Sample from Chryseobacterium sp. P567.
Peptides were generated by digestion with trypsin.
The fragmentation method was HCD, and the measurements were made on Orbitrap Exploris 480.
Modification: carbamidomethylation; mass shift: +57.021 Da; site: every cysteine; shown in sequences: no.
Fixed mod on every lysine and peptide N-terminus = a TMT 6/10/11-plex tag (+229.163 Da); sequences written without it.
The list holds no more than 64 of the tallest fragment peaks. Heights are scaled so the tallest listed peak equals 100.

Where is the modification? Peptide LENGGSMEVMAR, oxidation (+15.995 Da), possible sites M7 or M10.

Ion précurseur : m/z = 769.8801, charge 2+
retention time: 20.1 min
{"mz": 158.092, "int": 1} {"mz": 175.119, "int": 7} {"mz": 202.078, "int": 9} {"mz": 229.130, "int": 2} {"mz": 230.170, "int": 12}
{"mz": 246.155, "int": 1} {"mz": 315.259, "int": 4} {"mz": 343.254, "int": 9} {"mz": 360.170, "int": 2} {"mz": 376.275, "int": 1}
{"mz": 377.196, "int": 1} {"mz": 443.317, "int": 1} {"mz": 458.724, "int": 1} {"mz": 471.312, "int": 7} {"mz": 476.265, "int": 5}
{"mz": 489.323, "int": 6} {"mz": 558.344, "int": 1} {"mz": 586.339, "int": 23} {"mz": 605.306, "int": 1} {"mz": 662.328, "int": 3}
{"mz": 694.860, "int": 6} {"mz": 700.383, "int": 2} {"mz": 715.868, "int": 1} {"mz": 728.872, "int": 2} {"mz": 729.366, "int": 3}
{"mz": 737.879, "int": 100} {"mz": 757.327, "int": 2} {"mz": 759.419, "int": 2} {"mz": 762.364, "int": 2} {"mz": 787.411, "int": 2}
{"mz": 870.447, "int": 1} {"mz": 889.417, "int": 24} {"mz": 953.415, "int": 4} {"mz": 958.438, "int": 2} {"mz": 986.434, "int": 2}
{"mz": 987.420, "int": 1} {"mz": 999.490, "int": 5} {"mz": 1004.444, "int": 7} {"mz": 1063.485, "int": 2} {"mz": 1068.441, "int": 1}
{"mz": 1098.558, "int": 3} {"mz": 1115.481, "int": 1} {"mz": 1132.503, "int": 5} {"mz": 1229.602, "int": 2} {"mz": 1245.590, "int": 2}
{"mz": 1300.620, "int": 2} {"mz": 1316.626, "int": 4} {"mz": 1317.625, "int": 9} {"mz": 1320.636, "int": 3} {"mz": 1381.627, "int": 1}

The modification is assigned to M7: LENGGSM(+15.99)EVMAR. Ion(s) y3 at 377.196, y4 at 476.265 and b8 at 1063.485: match for M7, no match for M10.

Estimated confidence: high, 99%
Peak labels:
mz,ion
158.092,y1-NH3
175.119,y1
229.130,y2-NH3
230.170,cleaved tag
246.155,y2
315.259,a1
343.254,b1
360.170,y3-NH3
377.196,y3
476.265,y4
558.344,a3
586.339,b3
605.306,y5
700.383,b5
737.879,p-CH4SO^2
759.419,a6
787.411,b6
870.447,b7-CH4SO
889.417,y9-CH4SO
953.415,y9
999.490,b8-CH4SO
1063.485,b8
1098.558,b9-CH4SO
1132.503,y11-CH4SO
1229.602,b10-CH4SO